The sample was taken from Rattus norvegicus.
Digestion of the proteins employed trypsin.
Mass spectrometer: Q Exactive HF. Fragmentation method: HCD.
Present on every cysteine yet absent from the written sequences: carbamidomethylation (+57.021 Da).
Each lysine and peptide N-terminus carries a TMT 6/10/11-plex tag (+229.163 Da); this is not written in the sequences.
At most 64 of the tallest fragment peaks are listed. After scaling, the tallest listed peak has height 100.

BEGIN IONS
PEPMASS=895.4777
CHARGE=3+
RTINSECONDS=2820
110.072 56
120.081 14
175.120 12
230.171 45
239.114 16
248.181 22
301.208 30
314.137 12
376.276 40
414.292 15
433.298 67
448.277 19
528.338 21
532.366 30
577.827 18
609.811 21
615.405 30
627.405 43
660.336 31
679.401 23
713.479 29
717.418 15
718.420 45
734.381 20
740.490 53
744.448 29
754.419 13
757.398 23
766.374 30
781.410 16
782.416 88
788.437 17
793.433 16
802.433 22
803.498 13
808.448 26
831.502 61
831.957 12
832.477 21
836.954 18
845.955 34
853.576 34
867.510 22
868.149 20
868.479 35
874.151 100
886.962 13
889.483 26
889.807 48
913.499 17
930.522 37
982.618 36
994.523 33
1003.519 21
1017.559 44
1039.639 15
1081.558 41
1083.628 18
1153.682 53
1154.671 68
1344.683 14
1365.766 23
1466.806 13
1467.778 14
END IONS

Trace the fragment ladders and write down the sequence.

The precursor, m/z 895.4777 with charge state 3+, has neutral mass 2683.411 Da.

For the y series, read from the C-terminus and start from water plus a proton (19.018):
y1 376.276: +357.258 = K(+229.16)
y2 433.298: +57.022 = G
y3 532.366: +99.068 = V
y4 679.401: +147.035 = M(+15.99)
y5 808.448: +129.047 = E
y6 994.523: +186.075 = W
y7 1081.558: +87.035 = S
Gap between the last y ion and the whole peptide (MH+): 1602.86 = a gap, not read here

Stepping through the b ions from the N-terminus, beginning from a proton (1.007):
b1 301.208: +300.201 = A with the terminal +229.16
b2 414.292: +113.084 = L/I
b3 528.338: +114.046 = N
b4 627.405: +99.067 = V
b5 740.490: +113.085 = L/I
b6 853.576: +113.086 = L/I
b7 982.618: +129.042 = E
b8 1039.639: +57.021 = G
b9 1153.682: +114.043 = N
b11 1365.766: +212.084 = tentatively D + P, order unknown
b12 1466.806: +101.040 = T

Given the precursor mass, the b ion at 1466.806 and the y ion at 1081.558 break bonds that are 137.06 apart: H

These singly charged ions give only part of the sequence: ALNVLLEGN[gap 212.084]THSWEM[+15.9949]VGK. Mass does not tell L from I, so L stands for either.

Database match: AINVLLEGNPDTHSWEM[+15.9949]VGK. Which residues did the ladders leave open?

212.084 = PD (calculated 212.080)
Peptide mass: 2683.405 Da (calculated).

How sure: secure
Annotation: y1 = 376.276, y2 = 433.298, y3 = 532.366, y4 = 679.401, y5 = 808.448, y6 = 994.523, y7 = 1081.558, y8^2+ = 609.811, y9^2+ = 660.336, y11^2+ = 766.374, b1 = 301.208, b2 = 414.292, b3 = 528.338, b4 = 627.405, b5 = 740.490, b6 = 853.576, b7 = 982.618, b8 = 1039.639, b9 = 1153.682, b11 = 1365.766, b12 = 1466.806, b13^2+ = 802.433, b14^2+ = 845.955, b16^2+ = 1003.519, y4-CH4SO = 615.405, y5-CH4SO = 744.448, y6-CH4SO = 930.522, y7-CH4SO = 1017.559, y11-CH4SO^2+ = 734.381, b13-H2O^2+ = 793.433, b14-H2O^2+ = 836.954, precursor-CH4SO^3+ = 874.151, precursor-H2O^3+ = 889.483, precursor-NH3^3+ = 889.807, int TH = 239.114, int PDT = 314.137, imm(H) = 110.072, whole tag = 230.171